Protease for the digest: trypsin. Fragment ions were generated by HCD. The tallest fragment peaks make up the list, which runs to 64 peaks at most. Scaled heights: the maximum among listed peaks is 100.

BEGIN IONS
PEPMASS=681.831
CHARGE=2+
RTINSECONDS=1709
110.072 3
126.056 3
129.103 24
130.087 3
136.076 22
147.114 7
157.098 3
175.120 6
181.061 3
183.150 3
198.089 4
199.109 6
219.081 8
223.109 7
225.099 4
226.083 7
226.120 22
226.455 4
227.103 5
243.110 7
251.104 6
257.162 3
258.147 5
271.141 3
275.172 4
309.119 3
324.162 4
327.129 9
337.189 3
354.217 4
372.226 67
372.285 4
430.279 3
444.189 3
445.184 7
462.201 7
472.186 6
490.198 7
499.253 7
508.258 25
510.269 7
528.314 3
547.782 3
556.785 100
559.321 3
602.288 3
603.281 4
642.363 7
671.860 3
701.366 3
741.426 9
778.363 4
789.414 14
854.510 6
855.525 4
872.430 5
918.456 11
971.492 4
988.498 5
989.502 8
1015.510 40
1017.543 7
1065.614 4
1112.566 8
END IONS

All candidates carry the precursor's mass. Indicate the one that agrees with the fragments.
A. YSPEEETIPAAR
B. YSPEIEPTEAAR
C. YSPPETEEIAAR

Option C: YSPPETEEIAAR. How many b and y ions does each candidate match? 6 for A, 6 for B and 10 for C.

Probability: 0.99
Assigned peaks:
136.08 imm(Y)
175.12 y1
199.11 PE-CO internal
223.11 a2
227.10 PE internal
251.10 b2
430.28 y4
499.25 y9-H2O^2
508.26 y9^2
547.78 y10-H2O^2
556.79 y10^2
559.32 y5
789.41 y7
918.46 y8
1015.51 y9
1112.57 y10
Likely co-fragmented peptide: QNTYLVNGVPQK [z=2] - y1 147.11, b2 243.11, y2 275.17, y3 372.23, y5 528.31, y6 642.36, y7 741.43, y8 854.51